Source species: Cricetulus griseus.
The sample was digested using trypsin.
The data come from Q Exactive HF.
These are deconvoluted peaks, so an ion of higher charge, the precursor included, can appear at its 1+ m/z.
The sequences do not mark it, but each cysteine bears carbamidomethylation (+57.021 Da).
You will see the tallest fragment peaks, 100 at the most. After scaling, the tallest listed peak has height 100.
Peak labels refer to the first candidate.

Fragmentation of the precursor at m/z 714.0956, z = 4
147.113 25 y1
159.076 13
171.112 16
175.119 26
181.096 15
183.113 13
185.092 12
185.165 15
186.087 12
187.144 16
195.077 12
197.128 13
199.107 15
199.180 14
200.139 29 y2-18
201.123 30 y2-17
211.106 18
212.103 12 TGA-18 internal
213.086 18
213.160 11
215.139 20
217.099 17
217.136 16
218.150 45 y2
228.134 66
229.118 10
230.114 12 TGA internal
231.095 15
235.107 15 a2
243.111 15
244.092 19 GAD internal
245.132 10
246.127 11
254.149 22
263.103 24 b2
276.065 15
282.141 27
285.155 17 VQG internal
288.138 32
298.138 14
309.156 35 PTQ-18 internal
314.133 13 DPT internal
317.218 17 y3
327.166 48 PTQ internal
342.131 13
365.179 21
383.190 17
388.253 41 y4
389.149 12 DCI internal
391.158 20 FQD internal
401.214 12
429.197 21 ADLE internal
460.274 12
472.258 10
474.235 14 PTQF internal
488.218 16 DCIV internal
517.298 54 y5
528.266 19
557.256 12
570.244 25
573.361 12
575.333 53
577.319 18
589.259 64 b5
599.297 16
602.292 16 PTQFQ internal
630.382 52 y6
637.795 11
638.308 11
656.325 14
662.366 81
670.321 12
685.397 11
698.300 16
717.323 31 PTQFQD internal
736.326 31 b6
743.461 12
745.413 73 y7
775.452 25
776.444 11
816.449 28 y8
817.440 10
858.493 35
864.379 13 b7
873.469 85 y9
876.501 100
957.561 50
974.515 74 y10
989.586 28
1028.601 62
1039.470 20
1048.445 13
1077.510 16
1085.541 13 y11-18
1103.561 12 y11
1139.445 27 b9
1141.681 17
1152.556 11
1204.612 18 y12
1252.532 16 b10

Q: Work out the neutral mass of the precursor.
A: A neutral mass of 2852.353 Da follows from (m/z − 1.00728) × 4.

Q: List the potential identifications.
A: FDPTQFQDCIVQGLTETGADLEAVAK
P(correct): 0.99

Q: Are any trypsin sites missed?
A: Missed cleavages: none.

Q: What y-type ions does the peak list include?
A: y1, y2, y3, y4, y5, y6, y7, y8, y9, y10, y11 and y12.